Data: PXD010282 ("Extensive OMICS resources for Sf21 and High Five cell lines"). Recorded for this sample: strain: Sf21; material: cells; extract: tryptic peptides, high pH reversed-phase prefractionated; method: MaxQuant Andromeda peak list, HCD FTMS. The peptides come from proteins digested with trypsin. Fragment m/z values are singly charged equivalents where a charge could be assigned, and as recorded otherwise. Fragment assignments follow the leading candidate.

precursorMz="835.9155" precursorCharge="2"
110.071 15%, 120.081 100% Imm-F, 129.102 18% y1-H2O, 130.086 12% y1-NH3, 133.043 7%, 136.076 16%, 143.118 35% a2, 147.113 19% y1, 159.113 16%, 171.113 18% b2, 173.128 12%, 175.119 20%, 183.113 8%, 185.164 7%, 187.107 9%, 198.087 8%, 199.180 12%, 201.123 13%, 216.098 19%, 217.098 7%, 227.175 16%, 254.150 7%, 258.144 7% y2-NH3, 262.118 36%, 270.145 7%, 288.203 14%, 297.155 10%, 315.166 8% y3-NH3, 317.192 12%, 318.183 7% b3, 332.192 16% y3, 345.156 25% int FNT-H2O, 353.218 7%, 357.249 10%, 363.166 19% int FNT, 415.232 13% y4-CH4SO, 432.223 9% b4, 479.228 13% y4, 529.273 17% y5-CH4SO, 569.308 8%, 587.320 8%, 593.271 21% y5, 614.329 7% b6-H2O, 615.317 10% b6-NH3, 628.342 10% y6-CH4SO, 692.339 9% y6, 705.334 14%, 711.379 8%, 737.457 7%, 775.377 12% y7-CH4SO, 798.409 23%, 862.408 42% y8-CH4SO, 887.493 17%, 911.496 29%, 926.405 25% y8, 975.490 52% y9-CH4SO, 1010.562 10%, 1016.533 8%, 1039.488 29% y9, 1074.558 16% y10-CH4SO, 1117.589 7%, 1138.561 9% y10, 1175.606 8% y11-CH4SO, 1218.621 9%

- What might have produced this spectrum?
  GIFNTVLSM(+15.99)VNM(+15.99)GQK, secure

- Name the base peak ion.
  The ion Imm-F accounts for m/z 120.081: the immonium ion of phenylalanine.

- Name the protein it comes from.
  ADP-ribosylation factor-like protein 6-interacting protein 1 (LOC118267146, A0A9R0EIY0, Spodoptera frugiperda), residues 176 to 190.

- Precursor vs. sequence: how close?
  Using the theoretical m/z of 835.9157, one obtains an error of -0.2 ppm.